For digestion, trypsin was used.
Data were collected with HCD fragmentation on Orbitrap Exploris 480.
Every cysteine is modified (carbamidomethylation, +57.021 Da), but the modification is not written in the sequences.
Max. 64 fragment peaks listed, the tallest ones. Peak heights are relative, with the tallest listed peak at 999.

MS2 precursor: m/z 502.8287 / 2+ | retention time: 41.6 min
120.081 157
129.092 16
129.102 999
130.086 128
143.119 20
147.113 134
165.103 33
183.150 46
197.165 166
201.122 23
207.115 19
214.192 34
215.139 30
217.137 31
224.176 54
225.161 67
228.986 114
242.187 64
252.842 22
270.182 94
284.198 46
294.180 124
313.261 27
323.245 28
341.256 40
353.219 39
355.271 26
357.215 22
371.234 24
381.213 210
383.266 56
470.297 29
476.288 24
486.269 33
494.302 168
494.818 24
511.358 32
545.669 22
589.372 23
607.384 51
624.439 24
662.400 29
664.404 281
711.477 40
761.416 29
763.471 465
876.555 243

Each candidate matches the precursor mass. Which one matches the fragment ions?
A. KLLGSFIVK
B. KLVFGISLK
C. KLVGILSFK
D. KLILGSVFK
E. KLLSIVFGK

It is C, KLVGILSFK.

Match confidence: near certain
Ions assigned:
* 129.102 = y1-H2O
* 763.471 = y7
* 664.404 = y6
* 876.555 = y8
* 381.213 = y3
* 494.302 = y4
* 120.081 = imm(F)
* 147.113 = y1
* 130.086 = y1-NH3
* 294.180 = y2
* 270.182 = int(LVG)
* 225.161 = b2-NH3
* 242.187 = b2
* 383.266 = int(LVGI)
* 224.176 = b2-H2O
* 607.384 = y5
* 284.198 = int(GIL)
* 711.477 = b7
* 341.256 = b3
* 214.192 = a2
* 511.358 = b5
* 323.245 = b3-H2O
* 313.261 = a3
* 624.439 = b6
* 476.288 = y4-H2O
* 201.122 = int(LS)
* 589.372 = y5-H2O